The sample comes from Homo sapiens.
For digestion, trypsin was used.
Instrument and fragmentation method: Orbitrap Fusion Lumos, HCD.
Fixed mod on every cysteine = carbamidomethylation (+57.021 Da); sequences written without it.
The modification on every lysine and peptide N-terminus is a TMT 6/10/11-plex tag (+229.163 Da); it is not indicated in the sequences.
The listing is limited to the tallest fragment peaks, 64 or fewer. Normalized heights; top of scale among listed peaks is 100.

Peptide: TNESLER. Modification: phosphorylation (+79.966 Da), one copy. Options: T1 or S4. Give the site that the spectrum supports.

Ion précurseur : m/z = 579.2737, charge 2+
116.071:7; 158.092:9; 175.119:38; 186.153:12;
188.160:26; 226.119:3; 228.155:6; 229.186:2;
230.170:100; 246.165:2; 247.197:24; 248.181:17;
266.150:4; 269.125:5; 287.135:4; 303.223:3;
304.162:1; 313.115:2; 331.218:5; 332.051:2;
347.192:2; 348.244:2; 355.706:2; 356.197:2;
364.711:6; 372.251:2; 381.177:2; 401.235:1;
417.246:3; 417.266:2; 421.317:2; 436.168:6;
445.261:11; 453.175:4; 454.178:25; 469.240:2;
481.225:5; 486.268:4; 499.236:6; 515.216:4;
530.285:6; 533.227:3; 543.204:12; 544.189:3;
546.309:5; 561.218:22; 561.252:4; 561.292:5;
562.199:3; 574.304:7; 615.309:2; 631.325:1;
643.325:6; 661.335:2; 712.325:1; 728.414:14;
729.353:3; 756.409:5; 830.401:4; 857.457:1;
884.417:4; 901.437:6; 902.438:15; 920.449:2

The modification is on S4: TNES(ph)LER. Supporting ion data: b1 at 331.218, b2 at 445.261 and b3 at 574.304. Fit: S4, not T1.

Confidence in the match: secure, 99%
Assigned peaks: 158.092 (y1-NH3), 175.119 (y1), 230.170 (tag ion), 287.135 (y2-NH3), 303.223 (a1), 304.162 (y2), 331.218 (b1), 417.246 (y3), 417.266 (a2), 445.261 (b2), 486.268 (y4-H3PO4), 530.285 (p-H3PO4^2), 546.309 (a3), 574.304 (b3), 615.309 (y5-H3PO4), 643.325 (b4-H3PO4), 729.353 (y6-H3PO4), 756.409 (b5-H3PO4)